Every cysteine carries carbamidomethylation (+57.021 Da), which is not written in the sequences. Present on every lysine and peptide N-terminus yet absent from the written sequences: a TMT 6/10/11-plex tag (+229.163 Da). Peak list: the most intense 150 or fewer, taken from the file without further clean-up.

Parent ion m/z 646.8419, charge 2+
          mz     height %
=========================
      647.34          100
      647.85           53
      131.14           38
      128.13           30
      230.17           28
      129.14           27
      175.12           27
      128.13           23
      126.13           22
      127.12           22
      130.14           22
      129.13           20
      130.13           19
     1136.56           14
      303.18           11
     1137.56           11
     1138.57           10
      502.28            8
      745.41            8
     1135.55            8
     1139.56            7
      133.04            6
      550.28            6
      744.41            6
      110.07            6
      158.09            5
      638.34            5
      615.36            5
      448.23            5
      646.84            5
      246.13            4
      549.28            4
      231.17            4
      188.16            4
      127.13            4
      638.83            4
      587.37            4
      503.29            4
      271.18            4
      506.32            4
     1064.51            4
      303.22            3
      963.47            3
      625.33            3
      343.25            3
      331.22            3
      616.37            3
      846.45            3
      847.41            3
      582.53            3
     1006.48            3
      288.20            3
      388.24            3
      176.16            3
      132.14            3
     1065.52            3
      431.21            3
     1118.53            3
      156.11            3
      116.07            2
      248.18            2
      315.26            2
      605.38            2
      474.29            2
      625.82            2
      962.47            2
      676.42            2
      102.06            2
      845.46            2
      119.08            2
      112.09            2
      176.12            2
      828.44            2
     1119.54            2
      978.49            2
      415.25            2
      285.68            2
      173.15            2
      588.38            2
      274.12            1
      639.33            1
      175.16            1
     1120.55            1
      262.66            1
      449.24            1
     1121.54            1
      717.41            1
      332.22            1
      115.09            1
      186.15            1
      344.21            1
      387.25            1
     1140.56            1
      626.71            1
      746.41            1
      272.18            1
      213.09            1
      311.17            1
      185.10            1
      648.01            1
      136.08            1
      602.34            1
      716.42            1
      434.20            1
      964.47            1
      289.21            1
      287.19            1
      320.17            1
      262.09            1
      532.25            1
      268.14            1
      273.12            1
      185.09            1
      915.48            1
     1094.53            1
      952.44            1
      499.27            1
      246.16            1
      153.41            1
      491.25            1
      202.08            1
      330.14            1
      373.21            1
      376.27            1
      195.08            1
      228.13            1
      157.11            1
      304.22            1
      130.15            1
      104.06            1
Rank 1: TGNLETCLR (confident, 99%)
Modifications: only the fixed ones
Theoretical neutral mass: 1291.6757 Da
Matched intensity: 52%
Backbone bonds with an ion: 8 of 8
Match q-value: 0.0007
Observed mass: 1291.669 Da
What each peak is: 131.14 = reporter | 128.13 = reporter | 230.17 = intact tag | 129.14 = reporter | 175.12 = y1 | 128.13 = reporter | 126.13 = reporter | 127.12 = reporter | 130.14 = reporter | 129.13 = reporter | 130.13 = reporter | 502.28 = b3 | 133.04 = imm C(cam) | 744.41 = b5 | 158.09 = y1-NH3 | 615.36 = b4 | 448.23 = y3 | 646.84 = p++ | 549.28 = y4 | 231.17 = intact tag isotope | 127.13 = reporter | 587.37 = a4 | 503.29 = b3 isotope | 271.18 = y2-NH3 | 303.22 = a1 | 331.22 = b1 | 616.37 = b4 isotope | 288.20 = y2 | 388.24 = b2 | 132.14 = reporter isotope | 431.21 = y3-NH3 | 474.29 = a3 | 962.47 = y8 | 102.06 = imm E | 845.46 = b6 | 112.09 = imm R-NH3 | 176.12 = y1 isotope | 588.38 = a4 isotope | 449.24 = y3 isotope | 332.22 = b1 isotope | 272.18 = y2-NH3 isotope | 716.42 = a5 | 289.21 = y2 isotope | 532.25 = y4-NH3 | 157.11 = y1-H2O | 304.22 = a1 isotope | 130.15 = reporter

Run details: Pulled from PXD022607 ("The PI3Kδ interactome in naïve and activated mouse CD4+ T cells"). The specimen is from Mus musculus. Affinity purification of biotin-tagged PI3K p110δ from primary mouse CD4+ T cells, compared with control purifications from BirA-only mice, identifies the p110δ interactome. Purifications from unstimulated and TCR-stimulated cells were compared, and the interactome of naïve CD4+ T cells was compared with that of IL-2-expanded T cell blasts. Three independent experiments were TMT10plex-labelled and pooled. Conditions of this sample: material: CD4+ T cell blasts; extract: streptavidin affinity purification; mixed: p110δ-AviTag vs control pull-down, unstimulated vs TCR-stimulated. Proteolysis: trypsin. Precursors were fragmented using HCD; instrument: Q Exactive Plus.